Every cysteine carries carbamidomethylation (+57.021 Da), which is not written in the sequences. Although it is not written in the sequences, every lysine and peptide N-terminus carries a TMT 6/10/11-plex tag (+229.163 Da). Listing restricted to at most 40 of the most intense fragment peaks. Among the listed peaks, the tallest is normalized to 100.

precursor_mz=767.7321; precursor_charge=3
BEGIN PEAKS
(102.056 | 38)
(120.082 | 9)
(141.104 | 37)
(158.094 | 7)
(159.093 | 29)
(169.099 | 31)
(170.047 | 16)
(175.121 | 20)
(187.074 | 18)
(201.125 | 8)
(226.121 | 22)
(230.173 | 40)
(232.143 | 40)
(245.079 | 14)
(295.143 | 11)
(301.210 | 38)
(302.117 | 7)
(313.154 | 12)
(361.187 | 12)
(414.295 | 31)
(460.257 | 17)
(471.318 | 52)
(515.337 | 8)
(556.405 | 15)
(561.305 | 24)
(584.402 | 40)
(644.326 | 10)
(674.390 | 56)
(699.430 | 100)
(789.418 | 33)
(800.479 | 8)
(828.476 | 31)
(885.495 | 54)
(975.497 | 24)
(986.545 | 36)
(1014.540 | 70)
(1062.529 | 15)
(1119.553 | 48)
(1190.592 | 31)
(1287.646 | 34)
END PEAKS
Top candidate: ALGLDEGEPAGSWDLTVEGR - high
Modifications: only the fixed ones | Matched intensity: 96% | Cleavages seen: 19 of 19 | Observed mass: 2300.174 Da | Residues the ladder does not order: none
Peak assignments: imm E at 102.056; internal PA-CO at 141.104; y1-NH3+ at 158.094; imm W at 159.093; internal PA at 169.099; y1+ at 175.121; internal EG at 187.074; internal TV at 201.125; internal PAG at 226.121; whole tag at 230.173; y2+ at 232.143; internal DE at 245.079; b1+ at 301.210; internal WD at 302.117; internal PAGS at 313.154; y3+ at 361.187; b2+ at 414.295; y4+ at 460.257; b3+ at 471.318; a4+ at 556.405; y5+ at 561.305; b4+ at 584.402; y12++ at 644.326; y6+ at 674.390; b5+ at 699.430; y7+ at 789.418; a6+ at 800.479; b6+ at 828.476; b7+ at 885.495; y8+ at 975.497; a8+ at 986.545; b8+ at 1014.540; y9+ at 1062.529; y10+ at 1119.553; y11+ at 1190.592; y12+ at 1287.646

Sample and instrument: Skin proteins extracted, FASP trypsin digestion, TMT 10-plex labelling, basic pH reversed-phase stage-tip fractionation into 12 fractions, LC-MS/MS on Q Exactive. Recorded for this sample: organism: Mus musculus; material: skin; treatment: vehicle (propylene glycol, ethanol, water); time: 1 week; fraction: 4. Cleavage enzyme: trypsin. These are HCD spectra acquired on Q Exactive.